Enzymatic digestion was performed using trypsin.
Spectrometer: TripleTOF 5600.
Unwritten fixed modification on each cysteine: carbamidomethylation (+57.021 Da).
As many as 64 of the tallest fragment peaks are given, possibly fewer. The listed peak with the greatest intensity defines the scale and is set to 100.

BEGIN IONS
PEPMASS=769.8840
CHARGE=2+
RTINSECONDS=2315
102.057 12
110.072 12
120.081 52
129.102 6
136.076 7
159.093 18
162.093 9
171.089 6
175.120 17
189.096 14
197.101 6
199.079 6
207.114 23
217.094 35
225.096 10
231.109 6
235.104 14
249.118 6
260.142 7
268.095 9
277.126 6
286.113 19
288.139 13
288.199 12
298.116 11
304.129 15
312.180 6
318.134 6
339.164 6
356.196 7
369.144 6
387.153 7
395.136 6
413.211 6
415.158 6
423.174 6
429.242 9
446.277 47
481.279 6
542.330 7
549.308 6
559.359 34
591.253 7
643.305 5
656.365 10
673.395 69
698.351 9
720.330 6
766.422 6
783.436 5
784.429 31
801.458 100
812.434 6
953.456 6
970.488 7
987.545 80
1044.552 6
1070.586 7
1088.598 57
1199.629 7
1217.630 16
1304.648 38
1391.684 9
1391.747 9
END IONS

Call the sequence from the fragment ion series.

The neutral mass of the precursor (m/z 769.8840, 2+) is 1537.753 Da.

The y series goes from the C-terminus, and its starting value is water plus a proton (19.018):
y1 175.120: +156.102 = R
y2 288.199: +113.079 = L/I
y4 446.277: +158.078 = a gap, perhaps A + S, or G + T
y5 559.359: +113.082 = L/I
y6 673.395: +114.036 = N
y7 801.458: +128.063 = Q
y8 987.545: +186.087 = W
y9 1088.598: +101.053 = T
y10 1217.630: +129.032 = E
y11 1304.648: +87.018 = S
y12 1391.684: +87.036 = S
From the last y ion to the intact peptide (MH+): 147.08 = F

Combined: FSSETWQNL[158.078]LR. These steps give only the mass of each gap. Any L could be I.

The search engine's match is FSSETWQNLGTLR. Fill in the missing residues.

- GT: calculated 158.069, observed 158.078
Total: 1537.753 Da calculated, 1537.753 Da from the precursor.

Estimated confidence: 0.99
Fragment ions: imm(F) (120.081) | imm(W) (159.093) | y1 (175.120) | a2 (207.114) | b2-H2O (217.094) | b2 (235.104) | y2 (288.199) | b3-H2O (304.129) | internal-QNL (356.196) | y4-NH3 (429.242) | y4 (446.277) | y5-NH3 (542.330) | y5 (559.359) | y6-NH3 (656.365) | y6 (673.395) | y7-H2O (783.436) | y7-NH3 (784.429) | y7 (801.458) | y8 (987.545) | y9-H2O (1070.586) | y9 (1088.598) | y10-H2O (1199.629) | y10 (1217.630) | y11 (1304.648) | y12 (1391.684)